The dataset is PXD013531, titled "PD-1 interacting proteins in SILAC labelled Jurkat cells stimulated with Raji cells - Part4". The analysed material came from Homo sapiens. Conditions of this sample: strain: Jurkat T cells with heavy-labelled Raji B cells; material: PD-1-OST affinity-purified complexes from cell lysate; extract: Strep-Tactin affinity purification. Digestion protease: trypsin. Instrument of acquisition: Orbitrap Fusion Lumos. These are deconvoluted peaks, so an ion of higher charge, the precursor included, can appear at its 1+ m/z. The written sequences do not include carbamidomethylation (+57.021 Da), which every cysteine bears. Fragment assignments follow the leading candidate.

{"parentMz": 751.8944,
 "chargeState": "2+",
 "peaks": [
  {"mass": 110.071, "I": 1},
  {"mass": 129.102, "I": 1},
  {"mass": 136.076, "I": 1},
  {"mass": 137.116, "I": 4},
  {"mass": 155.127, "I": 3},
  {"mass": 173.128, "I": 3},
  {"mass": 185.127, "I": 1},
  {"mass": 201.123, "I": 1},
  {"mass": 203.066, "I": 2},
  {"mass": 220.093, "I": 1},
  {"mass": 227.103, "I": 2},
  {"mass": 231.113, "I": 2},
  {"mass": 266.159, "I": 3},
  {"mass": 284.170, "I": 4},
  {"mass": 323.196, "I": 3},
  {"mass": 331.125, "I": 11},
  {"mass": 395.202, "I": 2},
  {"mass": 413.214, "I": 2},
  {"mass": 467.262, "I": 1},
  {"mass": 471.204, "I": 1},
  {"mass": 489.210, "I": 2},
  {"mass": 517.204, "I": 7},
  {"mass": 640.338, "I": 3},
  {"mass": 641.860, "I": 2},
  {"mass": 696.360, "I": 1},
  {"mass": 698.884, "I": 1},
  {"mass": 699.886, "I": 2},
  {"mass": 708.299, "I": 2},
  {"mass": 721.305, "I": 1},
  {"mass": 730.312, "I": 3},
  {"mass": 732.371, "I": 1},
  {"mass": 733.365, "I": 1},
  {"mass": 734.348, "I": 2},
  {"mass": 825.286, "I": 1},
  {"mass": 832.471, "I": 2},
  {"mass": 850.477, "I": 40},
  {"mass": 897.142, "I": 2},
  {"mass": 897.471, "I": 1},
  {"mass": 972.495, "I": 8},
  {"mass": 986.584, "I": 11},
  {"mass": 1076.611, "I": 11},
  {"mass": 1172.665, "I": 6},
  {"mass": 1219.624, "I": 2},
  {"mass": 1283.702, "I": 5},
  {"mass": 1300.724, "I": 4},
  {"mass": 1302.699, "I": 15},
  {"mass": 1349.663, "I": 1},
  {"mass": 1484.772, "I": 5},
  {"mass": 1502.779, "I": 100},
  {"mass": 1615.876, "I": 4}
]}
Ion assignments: [(155.127, "y1"), (284.170, "y2"), (413.214, "y3"), (640.338, "y5"), (850.477, "y7"), (986.584, "y8"), (1172.665, "y9"), (1300.724, "y10"), (203.066, "b2"), (331.125, "b3"), (517.204, "b4"), (1219.624, "b10"), (137.116, "y1-H2O"), (266.159, "y2-H2O"), (395.202, "y3-H2O"), (832.471, "y7-H2O"), (1283.702, "y10-NH3"), (641.860, "y10-H2O++"), (489.210, "a4"), (1502.779, "prec"), (696.360, "PLNLEE internal")]
Top hit: SDQWK[+8.0142]PLNLEEK[+8.0142]
Assignment confidence: 99%
Next best: -
Chemical formula: C54[13C]12H103N13[15N]4O22
Mass error: -0.3 ppm
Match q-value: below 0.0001
Protein: Eukaryotic translation initiation factor 4 gamma 1 (EIF4G1, Q04637)
Protein positions: 598-609
Observed mass: 1501.774 Da
Residues the ladder does not order: S1-D2, P6-L7, N8-L9